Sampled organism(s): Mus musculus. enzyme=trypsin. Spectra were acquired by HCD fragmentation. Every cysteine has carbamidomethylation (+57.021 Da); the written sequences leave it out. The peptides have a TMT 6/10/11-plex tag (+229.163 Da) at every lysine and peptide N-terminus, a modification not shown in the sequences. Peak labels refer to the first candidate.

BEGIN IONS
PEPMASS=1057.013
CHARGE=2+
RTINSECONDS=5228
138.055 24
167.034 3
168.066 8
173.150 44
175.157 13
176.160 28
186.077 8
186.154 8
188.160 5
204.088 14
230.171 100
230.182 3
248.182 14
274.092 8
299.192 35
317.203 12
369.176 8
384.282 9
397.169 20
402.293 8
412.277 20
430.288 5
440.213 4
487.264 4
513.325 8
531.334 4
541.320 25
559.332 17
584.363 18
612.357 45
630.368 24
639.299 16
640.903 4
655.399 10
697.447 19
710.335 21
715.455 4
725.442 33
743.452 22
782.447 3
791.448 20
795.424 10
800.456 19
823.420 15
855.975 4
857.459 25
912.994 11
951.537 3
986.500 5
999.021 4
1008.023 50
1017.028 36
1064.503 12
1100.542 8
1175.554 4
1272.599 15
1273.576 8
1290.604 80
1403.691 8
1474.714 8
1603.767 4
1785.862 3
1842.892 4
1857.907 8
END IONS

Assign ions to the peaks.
{"y8": 1064.503, "y10 +PE": 1290.604, "y11 +I": 1403.691, "y12 +A": 1474.714, "y13 +E": 1603.767, "b1 +S[Phospho]": 397.169, "b3 +LE": 639.299, "b4 +A": 710.335, "b5 +I": 823.420, "y10-H2O": 1272.599, "y10-NH3": 1273.576, "b2-H3PO4": 412.277, "b3-H3PO4": 541.320, "b4-H3PO4": 612.357, "b5-H3PO4": 725.442, "b7-H3PO4": 951.537, "b11-H3PO4 2+": 791.448, "b12-H3PO4 2+": 855.975, "b13-H3PO4 2+": 912.994, "a1": 369.176, "a5": 795.424, "p-H3PO4 2+": 1008.023, "internal PEK": 584.363, "internal PEKA": 655.399, "internal IPEK": 697.447, "internal PEKASD": 857.459, "whole tag": 230.171}

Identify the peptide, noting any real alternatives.
S[Phospho]LEAIPEKASDENGD (0.99)

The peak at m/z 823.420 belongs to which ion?
m/z 823.420 represents b5, namely the first 5 residues (SLEAI), charge 1+.